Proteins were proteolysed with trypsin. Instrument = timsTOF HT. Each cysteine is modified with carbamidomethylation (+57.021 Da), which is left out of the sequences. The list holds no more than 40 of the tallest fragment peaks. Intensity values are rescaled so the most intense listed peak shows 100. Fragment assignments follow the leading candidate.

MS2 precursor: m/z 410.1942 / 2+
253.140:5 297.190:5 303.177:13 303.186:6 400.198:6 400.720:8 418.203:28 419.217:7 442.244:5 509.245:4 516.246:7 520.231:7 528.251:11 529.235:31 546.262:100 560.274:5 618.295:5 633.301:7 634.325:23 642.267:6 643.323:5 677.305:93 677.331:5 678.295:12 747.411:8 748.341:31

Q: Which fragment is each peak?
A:
  303.177 y3
  400.198 y4-H2O
  418.203 y4
  528.251 y5-H2O
  529.235 y5-NH3
  546.262 y5
  677.305 y6
  748.341 y7

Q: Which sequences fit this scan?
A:
1. AAMQDGAR 99%

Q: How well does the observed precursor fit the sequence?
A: A theoretical m/z of 410.1925 puts the error at +4.1 ppm.

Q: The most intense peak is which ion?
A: mz=546.262; ion=y5; description=the last 5 residues (QDGAR), charge 1+

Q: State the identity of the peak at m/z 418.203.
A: m/z 418.203 = y4; the last 4 residues (DGAR), charge 1+.